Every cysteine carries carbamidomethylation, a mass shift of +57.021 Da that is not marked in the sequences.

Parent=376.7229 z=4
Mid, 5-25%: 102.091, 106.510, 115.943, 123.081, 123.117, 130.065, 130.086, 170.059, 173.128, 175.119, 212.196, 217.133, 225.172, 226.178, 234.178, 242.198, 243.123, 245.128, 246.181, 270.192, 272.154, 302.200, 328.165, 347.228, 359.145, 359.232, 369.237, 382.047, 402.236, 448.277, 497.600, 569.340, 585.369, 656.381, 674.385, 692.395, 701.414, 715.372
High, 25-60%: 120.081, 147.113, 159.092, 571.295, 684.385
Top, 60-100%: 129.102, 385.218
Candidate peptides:
#1 RLDWIKPFTTVK	99%
Monoisotopic mass: 1502.8609 Da
Bonds covered: 10 of 11
Marked peaks: 120.08 -> imm F | 129.10 -> y1-H2O | 130.09 -> y1-NH3 | 147.11 -> y1 | 159.09 -> imm W | 217.13 -> int PF-CO | 242.20 -> a2 | 245.13 -> int PF | 246.18 -> y2 | 270.19 -> b2 | 347.23 -> y3 | 385.22 -> b3 | 402.24 -> y7-NH3++ | 448.28 -> y4 | 571.30 -> b4 | 674.39 -> y11++ | 684.39 -> b5 | 692.40 -> y6

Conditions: enzyme=trypsin.